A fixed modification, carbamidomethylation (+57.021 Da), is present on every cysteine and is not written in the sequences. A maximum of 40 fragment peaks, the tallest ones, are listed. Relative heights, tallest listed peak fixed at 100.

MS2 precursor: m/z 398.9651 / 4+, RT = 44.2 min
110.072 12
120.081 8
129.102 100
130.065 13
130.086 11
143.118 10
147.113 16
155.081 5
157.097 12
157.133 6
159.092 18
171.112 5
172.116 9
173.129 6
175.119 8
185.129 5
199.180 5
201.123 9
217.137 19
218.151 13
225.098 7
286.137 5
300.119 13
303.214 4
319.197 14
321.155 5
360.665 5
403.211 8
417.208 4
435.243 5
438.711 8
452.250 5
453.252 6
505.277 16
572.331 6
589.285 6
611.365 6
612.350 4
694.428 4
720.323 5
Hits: {"GVMLSHHNLVWTAK": "90%"}
Modifications: none; Chemical formula: C72H113N21O18S; Share of listed intensity explained: 56%; Bonds covered: 6 of 13; Source protein: Long-chain-fatty-acid--CoA ligase (MXAN_3518, Q1D6L1); Location: 204-217; Order taken from the database: G1-V2, M3-N8, L9-V10
Fragment matches: {"110.072": "H immonium", "129.102": "a2", "130.086": "y1-NH3", "147.113": "y1", "157.097": "b2", "159.092": "W immonium", "201.123": "y2-NH3", "218.151": "y2", "225.098": "int(SH)", "319.197": "y3", "438.711": "b8^2+", "505.277": "y4"}

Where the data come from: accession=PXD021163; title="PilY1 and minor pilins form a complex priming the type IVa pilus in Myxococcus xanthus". Species of origin: Myxococcus xanthus DK 1622. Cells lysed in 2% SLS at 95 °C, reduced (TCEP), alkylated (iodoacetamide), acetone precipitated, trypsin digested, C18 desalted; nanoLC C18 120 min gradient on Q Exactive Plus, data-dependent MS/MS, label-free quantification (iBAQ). Proteolysis was carried out with trypsin.